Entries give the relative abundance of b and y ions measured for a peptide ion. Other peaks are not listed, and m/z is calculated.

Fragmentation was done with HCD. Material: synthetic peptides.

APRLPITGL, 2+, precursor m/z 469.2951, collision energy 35
132.10 68 y1
169.10 2 b2
189.12 100 y2
219.64 3 b4 2+
268.17 40 b5 2+
290.17 28 y3
325.20 23 b3
375.24 6 b7 2+
403.75 4 b8 2+
438.28 42 b4
500.31 4 y5
535.34 10 b5
648.42 96 b6
749.47 43 b7
769.49 6 y7
806.49 44 b8
866.55 4 y8

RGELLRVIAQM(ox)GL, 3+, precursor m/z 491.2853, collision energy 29
132.10 15 y1
189.12 25 y2
336.16 8 y3
363.22 4 b6 2+
412.76 3 b7 2+
469.30 18 b8 2+
504.82 40 b9 2+
568.85 100 b10 2+
569.34 53 b5
642.37 46 b11 2+
670.88 43 b12 2+

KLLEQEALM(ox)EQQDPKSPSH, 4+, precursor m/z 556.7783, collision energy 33
156.08 80 y1
242.19 6 b2
243.11 14 y2
278.15 2 y5 2+
306.69 4 b5 2+
326.67 100 y6 2+
340.16 45 y3
355.27 17 b3
371.21 8 b6 2+
406.73 4 b7 2+
427.19 43 y4
433.86 1 y11 3+
448.22 3 y8 2+
471.55 4 y12 3+
484.31 16 b4
512.25 9 y9 2+
555.29 11 y5
576.77 22 y10 2+
612.37 19 b5
650.29 36 y11 2+
652.34 71 y6
706.83 10 y12 2+
741.41 39 b6
767.37 11 y7
812.45 43 b7
895.43 5 y8
925.54 12 b8
1023.49 2 y9
1152.53 4 y10